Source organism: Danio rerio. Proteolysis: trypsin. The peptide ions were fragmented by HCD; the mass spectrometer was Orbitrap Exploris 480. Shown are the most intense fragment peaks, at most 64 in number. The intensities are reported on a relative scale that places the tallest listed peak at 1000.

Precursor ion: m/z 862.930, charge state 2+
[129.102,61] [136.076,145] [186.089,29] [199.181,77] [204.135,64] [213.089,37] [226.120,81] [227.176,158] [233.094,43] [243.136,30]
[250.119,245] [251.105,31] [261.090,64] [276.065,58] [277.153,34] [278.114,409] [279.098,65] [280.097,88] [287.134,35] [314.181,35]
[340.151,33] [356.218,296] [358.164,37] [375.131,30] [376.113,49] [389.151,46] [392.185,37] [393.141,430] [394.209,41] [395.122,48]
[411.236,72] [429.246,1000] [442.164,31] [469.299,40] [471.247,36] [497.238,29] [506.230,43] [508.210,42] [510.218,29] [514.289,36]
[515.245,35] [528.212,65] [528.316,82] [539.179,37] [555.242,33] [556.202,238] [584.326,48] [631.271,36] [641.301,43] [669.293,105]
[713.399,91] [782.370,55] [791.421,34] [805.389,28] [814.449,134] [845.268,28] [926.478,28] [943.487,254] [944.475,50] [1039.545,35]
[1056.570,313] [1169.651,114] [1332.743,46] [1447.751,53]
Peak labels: 129.102: y1-H2O+, 136.076: immonium Y, 186.089: internal GQ, 199.181: internal II-CO, 204.135: y2+, 226.120: internal PQ, 227.176: internal II, 243.136: internal IE, 250.119: a2+, 251.105: internal YD-CO, 261.090: b2-NH3+, 277.153: internal YI, 278.114: b2+, 279.098: internal YD, 287.134: internal TGQ, 314.181: y3-H2O+, 356.218: internal IIE, 375.131: b3-H2O+, 376.113: b3-NH3+, 392.185: internal DYI, 393.141: b3+, 411.236: y4-H2O+, 429.246: y4+, 442.164: internal YDY, 528.212: a4+, 528.316: y5+, 539.179: b4-NH3+, 555.242: internal YDYI, 556.202: b4+, 669.293: b5+, 713.399: y7+, 782.370: b6+, 814.449: y8+, 943.487: y9+, 1039.545: y10-NH3+, 1056.570: y10+, 1169.651: y11+, 1447.751: y13+
Top candidate: NYDYIIETGQVPQGK (prob. 0.99)
PTMs: none | Theoretical neutral mass: 1723.8417 Da | Share of listed intensity explained: 83% | Bond coverage: 10 of 14 | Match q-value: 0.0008 | Protein match: Glycine N-methyltransferase (gnmt, Q6P607) | Protein's organism: Danio rerio